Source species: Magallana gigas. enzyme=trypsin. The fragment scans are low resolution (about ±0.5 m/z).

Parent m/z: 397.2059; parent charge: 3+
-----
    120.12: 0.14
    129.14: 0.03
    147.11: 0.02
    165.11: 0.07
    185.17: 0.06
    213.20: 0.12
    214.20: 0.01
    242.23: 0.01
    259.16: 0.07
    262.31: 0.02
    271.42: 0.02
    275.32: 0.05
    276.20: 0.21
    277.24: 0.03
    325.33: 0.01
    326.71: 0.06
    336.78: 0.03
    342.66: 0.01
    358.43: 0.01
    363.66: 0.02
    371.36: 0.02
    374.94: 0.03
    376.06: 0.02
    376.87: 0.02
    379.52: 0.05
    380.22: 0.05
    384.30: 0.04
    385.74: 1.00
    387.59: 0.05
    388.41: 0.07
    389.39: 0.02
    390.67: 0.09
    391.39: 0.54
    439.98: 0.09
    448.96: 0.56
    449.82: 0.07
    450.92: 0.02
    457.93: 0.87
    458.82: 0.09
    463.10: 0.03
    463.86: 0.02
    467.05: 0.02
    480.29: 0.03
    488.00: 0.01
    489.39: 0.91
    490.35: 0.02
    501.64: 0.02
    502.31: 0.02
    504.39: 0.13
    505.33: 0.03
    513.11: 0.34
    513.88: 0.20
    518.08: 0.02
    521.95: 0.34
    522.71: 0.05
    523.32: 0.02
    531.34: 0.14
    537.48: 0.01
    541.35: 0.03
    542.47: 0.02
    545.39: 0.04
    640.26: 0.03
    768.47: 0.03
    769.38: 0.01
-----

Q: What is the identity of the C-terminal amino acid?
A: Lysine, written K.

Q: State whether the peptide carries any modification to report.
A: None to report.

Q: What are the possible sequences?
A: FQELMHEKK 98%

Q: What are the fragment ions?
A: 120.12 imm(F); 147.11 y1; 271.42 y4(2+); 275.32 y2; 276.20 b2; 336.78 y5(2+); 391.39 prec-H2O(3+); 457.93 y7(2+); 521.95 y8(2+); 541.35 y4; 542.47 y4 iso1

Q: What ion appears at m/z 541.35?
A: The ion y4 gives the peak at m/z 541.35; it corresponds to the last 4 residues (HEKK), charge 1+.

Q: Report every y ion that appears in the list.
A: y1, y2, y4, y5, y7 and y8.

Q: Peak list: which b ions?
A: b2.